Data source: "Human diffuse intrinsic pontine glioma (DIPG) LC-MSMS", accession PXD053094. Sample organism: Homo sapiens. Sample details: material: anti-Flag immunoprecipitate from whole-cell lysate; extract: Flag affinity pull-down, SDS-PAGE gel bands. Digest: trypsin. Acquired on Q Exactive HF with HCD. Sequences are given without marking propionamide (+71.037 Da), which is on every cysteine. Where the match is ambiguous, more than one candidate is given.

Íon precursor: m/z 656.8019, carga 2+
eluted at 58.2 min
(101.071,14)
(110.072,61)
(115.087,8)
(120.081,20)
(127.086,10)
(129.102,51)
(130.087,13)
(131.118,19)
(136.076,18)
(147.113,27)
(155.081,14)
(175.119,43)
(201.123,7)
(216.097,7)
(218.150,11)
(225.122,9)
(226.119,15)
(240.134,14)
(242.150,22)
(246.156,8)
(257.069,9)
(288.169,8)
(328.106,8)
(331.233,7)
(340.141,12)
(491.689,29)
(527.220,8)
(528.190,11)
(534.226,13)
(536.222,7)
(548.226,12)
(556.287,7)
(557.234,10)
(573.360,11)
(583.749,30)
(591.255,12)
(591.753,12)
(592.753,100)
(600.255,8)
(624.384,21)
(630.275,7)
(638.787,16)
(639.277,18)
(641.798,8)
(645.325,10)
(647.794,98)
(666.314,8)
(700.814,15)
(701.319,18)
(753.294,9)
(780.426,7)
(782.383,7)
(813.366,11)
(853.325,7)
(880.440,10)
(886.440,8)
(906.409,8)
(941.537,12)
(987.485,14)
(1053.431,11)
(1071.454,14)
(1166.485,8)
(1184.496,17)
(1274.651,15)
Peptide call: LQEESDLELAK with a calcium ion in place of two protons (+37.947 Da); the site is not settled (prob. 0.90)
Source protein: Eukaryotic translation initiation factor 3 subunit J (EIF3J, O75822)
Species: Homo sapiens
Annotation: [(147.113, "y1"), (218.150, "y2"), (331.233, "y3"), (573.360, "y5"), (813.366, "y7"), (1071.454, "y9"), (600.255, "y10^2"), (242.150, "b2"), (853.325, "b7"), (1166.485, "b10"), (129.102, "y1-18"), (130.087, "y1-17"), (201.123, "y2-17"), (1053.431, "y9-18"), (527.220, "y9-18^2"), (591.255, "y10-18^2"), (225.122, "b2-17"), (647.794, "p-18^2"), (101.071, "immonium Q"), (591.753, "y10-18^2 isotope")]